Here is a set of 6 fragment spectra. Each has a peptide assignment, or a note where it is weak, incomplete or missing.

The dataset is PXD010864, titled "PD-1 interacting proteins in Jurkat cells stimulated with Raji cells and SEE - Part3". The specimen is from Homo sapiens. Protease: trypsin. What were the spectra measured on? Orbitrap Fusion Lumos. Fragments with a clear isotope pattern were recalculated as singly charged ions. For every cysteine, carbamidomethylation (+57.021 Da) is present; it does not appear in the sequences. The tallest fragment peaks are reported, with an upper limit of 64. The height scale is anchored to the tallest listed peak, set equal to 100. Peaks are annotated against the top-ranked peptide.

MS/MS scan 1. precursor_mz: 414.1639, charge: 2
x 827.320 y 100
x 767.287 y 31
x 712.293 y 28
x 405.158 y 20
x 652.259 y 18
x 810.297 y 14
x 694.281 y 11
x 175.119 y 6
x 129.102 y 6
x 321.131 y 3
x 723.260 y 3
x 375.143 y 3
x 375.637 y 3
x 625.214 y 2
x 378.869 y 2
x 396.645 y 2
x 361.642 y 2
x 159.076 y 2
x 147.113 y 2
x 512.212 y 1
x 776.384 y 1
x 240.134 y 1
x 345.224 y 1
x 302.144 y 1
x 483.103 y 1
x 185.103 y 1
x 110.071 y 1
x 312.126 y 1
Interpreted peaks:
827.320,p
712.293,y6
405.158,p-H2O 2+
694.281,y6-H2O
175.119,y1
321.131,y5 2+
159.076,a2
345.224,y3
483.103,b4
312.126,y5-H2O 2+
Ranking:
#1 DAEEAVR + a calcium ion in place of two protons (+37.947 Da) (site open) | strong
From protein: Propionyl-CoA carboxylase alpha chain, mitochondrial (PCCA, P05165); Species: Homo sapiens

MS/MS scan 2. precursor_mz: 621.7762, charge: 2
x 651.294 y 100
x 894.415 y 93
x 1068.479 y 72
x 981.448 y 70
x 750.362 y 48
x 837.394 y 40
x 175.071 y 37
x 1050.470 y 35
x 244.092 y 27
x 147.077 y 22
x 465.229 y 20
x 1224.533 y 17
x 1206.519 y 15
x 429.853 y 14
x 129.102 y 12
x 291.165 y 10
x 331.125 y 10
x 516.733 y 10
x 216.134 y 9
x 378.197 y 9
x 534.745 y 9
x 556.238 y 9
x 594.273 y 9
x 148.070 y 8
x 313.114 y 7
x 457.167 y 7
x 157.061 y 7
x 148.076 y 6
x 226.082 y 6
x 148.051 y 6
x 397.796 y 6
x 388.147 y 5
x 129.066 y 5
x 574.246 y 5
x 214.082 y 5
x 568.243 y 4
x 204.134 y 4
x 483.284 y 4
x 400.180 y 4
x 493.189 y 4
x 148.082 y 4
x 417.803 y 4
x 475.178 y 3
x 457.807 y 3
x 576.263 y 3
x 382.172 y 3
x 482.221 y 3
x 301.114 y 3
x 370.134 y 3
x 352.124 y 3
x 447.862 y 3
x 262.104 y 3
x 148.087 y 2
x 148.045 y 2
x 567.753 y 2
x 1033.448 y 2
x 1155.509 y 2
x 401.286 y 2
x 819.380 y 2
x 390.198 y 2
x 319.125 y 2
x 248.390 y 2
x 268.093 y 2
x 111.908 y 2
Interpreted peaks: none made
Ranking: not identified

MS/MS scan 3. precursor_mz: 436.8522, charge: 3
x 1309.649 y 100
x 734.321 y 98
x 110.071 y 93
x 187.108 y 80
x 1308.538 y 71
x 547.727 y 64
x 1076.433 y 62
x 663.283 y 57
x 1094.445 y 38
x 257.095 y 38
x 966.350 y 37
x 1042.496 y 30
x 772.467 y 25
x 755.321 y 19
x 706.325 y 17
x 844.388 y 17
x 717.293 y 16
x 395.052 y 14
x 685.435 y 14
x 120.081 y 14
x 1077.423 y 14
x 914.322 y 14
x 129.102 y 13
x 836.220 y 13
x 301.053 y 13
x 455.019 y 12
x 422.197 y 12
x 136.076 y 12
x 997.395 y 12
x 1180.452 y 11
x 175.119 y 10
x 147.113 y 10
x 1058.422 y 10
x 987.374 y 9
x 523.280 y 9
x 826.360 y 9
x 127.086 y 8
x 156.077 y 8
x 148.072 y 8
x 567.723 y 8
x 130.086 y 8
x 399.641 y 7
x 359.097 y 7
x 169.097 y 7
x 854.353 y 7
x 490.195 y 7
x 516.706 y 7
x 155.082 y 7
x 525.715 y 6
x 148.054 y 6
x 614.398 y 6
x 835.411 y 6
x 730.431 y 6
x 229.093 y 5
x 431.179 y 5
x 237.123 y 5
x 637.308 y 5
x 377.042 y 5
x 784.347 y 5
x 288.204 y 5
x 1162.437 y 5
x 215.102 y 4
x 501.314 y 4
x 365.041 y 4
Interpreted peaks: none made
Ranking: no reliable match

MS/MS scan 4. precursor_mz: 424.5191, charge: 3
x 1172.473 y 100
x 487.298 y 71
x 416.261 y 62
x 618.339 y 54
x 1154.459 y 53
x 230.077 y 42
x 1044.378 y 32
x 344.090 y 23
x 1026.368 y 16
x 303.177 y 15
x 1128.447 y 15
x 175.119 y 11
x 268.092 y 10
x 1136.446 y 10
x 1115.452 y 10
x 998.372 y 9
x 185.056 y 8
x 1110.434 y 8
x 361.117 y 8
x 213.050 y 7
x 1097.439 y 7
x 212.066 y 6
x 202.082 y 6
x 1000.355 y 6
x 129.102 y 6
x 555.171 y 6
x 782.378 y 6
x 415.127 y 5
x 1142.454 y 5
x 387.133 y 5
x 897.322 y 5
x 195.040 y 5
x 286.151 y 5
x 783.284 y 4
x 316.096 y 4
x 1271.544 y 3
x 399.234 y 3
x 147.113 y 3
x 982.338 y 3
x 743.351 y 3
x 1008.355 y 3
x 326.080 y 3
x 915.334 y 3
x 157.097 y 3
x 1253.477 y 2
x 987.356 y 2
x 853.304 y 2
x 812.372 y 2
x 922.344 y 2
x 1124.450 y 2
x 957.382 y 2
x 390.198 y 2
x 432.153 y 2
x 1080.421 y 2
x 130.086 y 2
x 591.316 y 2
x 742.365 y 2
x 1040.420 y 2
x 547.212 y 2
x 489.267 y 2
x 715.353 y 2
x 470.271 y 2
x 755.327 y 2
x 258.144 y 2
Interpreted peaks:
1172.473,y11
1154.459,y11-H2O
1115.452,y10
1097.439,y10-H2O
129.102,a2
783.284,b8
1271.544,p
147.113,y1
157.097,b2
957.382,y8
390.198,y3
130.086,y1-NH3
1040.420,y9-H2O
489.267,y4
755.327,y6
258.144,y2-H2O
Ranking:
#1 VGGTSDVEVNEK with a calcium ion in place of two protons (+37.947 Da) (unlocalised) | strong
From protein: 60 kDa heat shock protein, mitochondrial (HSPD1, P10809); Species: Homo sapiens

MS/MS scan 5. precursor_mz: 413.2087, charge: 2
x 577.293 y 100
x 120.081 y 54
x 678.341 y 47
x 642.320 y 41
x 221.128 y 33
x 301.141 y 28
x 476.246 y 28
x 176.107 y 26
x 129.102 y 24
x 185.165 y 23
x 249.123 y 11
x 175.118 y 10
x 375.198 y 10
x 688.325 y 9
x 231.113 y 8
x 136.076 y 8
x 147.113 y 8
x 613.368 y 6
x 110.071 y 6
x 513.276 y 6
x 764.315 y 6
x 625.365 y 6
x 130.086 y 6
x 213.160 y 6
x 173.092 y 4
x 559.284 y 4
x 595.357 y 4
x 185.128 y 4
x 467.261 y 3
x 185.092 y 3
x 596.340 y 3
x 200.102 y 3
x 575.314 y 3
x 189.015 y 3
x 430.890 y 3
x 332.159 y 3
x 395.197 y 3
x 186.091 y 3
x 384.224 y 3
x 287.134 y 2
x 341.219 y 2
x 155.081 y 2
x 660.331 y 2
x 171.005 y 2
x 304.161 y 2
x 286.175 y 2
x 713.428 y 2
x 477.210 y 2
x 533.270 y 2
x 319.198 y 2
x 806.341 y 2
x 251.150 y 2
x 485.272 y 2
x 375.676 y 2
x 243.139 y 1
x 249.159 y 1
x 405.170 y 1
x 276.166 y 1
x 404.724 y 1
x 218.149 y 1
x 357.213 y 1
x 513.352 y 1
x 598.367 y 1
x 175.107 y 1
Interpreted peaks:
577.293,y5
120.081,immonium F
678.341,y6
221.128,a2
476.246,y4
249.123,b2
175.118,y1
375.198,y3
231.113,b2-H2O
173.092,TA internal
559.284,y5-H2O
332.159,b3-H2O
287.134,y2-NH3
155.081,TA-H2O internal
660.331,y6-H2O
304.161,y2
Ranking:
#1 FTTTAER | very strong
Monoisotopic mass: 824.4028 Da; Intensity explained: 53%

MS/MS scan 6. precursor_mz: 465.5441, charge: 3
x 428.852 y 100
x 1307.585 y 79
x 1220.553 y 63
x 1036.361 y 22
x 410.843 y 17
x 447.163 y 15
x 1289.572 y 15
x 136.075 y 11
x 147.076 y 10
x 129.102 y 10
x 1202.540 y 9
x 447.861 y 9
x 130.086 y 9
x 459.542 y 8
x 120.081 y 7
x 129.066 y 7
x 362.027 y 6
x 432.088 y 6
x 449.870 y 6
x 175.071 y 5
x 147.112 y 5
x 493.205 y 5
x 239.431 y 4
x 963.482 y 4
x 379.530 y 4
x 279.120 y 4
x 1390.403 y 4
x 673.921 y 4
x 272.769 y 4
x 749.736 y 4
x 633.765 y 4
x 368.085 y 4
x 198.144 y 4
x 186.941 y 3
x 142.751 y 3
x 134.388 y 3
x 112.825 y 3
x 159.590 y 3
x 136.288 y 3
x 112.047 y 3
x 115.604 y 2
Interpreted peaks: none made
Ranking: unknown